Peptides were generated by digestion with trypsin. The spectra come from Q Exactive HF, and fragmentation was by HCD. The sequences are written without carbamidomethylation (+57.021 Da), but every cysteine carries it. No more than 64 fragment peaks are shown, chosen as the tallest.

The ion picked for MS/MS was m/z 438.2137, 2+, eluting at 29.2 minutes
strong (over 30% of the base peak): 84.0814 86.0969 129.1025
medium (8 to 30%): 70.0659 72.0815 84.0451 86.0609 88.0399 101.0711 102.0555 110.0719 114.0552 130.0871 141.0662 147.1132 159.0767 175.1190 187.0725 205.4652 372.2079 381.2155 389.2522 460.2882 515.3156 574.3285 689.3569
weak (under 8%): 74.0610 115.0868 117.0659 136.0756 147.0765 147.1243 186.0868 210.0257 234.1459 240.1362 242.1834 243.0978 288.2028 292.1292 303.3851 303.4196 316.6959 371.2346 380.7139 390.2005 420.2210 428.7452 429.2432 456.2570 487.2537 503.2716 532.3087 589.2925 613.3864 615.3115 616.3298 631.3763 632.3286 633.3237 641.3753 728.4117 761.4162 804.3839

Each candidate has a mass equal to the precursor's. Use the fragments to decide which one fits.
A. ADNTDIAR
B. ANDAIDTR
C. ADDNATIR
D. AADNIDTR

It's C: ADDNATIR. How many b and y ions match? 4 for A, 3 for B, 8 for C and 2 for D.

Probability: 99%
Annotation: T immonium 74.0610 | L/I immonium 86.0969 | D immonium 88.0399 | a2 159.0767 | y1 175.1190 | b2 187.0725 | y2 288.2028 | y3 389.2522 | y4 460.2882 | y5 574.3285 | y6 689.3569 | y7 804.3839